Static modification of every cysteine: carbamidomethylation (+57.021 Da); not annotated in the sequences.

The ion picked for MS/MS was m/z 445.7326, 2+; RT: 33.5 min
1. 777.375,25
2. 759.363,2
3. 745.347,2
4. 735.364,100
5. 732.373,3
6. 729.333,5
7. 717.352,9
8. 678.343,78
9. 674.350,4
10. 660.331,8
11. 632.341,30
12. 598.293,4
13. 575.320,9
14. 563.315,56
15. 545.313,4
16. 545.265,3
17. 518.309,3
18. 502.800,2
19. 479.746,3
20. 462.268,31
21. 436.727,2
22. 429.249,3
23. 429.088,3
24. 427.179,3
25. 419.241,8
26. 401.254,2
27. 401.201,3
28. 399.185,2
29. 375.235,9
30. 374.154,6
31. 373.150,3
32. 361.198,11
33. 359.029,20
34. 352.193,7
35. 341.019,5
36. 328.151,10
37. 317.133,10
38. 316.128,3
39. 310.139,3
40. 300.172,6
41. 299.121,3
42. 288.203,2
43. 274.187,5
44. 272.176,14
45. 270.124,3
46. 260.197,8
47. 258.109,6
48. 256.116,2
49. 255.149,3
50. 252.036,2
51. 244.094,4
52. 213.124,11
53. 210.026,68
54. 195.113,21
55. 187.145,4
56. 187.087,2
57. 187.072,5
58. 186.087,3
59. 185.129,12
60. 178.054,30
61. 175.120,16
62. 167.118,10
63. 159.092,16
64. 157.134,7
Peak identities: 175.120: y1 | 288.203: y2 | 375.235: y3 | 462.268: y4 | 563.315: y5 | 678.343: y6 | 735.364: y7 | 213.124: b2 | 328.151: b3 | 660.331: y6-18 | 717.352: y7-18 | 195.113: b2-18 | 310.139: b3-18 | 185.129: a2 | 436.727: p-18^2+
Interpretation: (ac)-LGDTSSLR, 80%; none of these, 20%
Observed mass: 889.451 Da

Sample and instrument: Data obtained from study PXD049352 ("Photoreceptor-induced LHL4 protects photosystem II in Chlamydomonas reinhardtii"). Organism of origin: Chlamydomonas reinhardtii. Mildly lysed cells crosslinked with DMTMM, thylakoids purified and separated by BN-PAGE; LHL4 bands excised, re-crosslinked, in-gel digested; 180 min LC gradient, Orbitrap Exploris 480, stepped HCD, charge 3-8. Digestion: trypsin. Mass spectrometer: Orbitrap Exploris 480.